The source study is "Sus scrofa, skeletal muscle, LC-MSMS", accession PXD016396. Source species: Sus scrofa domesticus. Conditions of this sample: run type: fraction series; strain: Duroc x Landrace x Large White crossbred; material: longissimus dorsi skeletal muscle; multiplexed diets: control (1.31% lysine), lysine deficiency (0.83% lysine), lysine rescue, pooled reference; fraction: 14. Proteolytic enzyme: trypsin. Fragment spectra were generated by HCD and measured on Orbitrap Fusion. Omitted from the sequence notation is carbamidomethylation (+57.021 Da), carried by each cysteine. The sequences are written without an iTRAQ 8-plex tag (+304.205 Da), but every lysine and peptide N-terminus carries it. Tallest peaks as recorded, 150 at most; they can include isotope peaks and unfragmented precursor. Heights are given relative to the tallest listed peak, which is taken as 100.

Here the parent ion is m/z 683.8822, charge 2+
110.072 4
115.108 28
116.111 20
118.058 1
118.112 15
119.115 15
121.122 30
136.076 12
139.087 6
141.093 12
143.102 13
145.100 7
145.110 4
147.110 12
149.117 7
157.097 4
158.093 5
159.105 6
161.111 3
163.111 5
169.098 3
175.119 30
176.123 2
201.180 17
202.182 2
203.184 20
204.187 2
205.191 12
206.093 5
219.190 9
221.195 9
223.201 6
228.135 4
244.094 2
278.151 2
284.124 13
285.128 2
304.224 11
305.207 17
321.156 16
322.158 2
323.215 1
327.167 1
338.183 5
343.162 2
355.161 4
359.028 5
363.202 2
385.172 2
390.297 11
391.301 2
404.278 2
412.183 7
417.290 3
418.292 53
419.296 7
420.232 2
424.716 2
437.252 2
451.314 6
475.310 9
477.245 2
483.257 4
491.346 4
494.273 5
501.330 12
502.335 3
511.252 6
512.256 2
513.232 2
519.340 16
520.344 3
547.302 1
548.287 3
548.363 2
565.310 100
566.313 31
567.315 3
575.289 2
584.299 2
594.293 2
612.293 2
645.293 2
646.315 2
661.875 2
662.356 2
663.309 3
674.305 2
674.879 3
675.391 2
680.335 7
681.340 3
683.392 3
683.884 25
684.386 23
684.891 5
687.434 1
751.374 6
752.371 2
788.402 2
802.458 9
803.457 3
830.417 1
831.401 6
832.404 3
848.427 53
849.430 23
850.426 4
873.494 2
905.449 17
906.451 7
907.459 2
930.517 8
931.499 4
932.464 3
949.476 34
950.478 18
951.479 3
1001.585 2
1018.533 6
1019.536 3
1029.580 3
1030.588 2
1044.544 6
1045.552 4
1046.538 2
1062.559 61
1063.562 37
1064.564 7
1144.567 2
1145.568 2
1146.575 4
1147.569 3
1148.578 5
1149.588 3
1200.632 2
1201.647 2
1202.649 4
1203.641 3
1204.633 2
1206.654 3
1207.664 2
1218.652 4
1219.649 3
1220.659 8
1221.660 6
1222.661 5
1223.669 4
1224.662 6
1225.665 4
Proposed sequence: LTPADAGVYR
Assignment confidence: firm
Backbone bonds with an ion: 9 of 9
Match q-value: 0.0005
Peaks accounted for: 565.310 y5; 848.427 y8; 418.292 b1; 949.476 y9; 566.313 y5 13C; 121.122 reporter; 175.119 y1; 115.108 reporter; 683.884 precursor++; 849.430 y8 13C; 684.386 precursor++ 13C; 116.111 reporter; 950.478 y9 13C; 519.340 b2; 321.156 y2-NH3; 118.112 reporter; 119.115 reporter; 284.124 int PAD; 501.330 b2-H2O; 136.076 immonium Y; 390.297 a1; 802.458 b5; 930.517 b7; 680.335 y6; 412.183 int PADAG; 419.296 b1 13C; 831.401 y8-NH3; 511.252 int PADAGV; 751.374 y7; 494.273 y4; 158.093 y1-NH3; 338.183 y2; 684.891 precursor++ 13C2; 355.161 int PADA; 157.097 int GV; 228.135 int AGV; 850.426 y8 13C2; 491.346 a2; 1029.580 b8; 520.344 b2 13C; 951.479 y9 13C2; 548.287 y5-NH3; 803.457 b5 13C; 832.404 y8-NH3 13C; 674.879 precursor-H2O++; 169.098 int PA; 567.315 y5 13C2; 502.335 b2-H2O 13C; 681.340 y6 13C; 663.309 y6-NH3; 424.716 y8++; 322.158 y2-NH3 13C; 420.232 y3-NH3; 385.172 int TPAD; 285.128 int PAD 13C; 752.371 y7 13C; 437.252 y3; 343.162 int DAGV; 244.094 int DAG; 1030.588 b8 13C; 477.245 y4-NH3; 176.123 y1 13C; 512.256 int PADAGV 13C; 873.494 b6; 391.301 a1 13C; 687.434 b4; 830.417 y8-H2O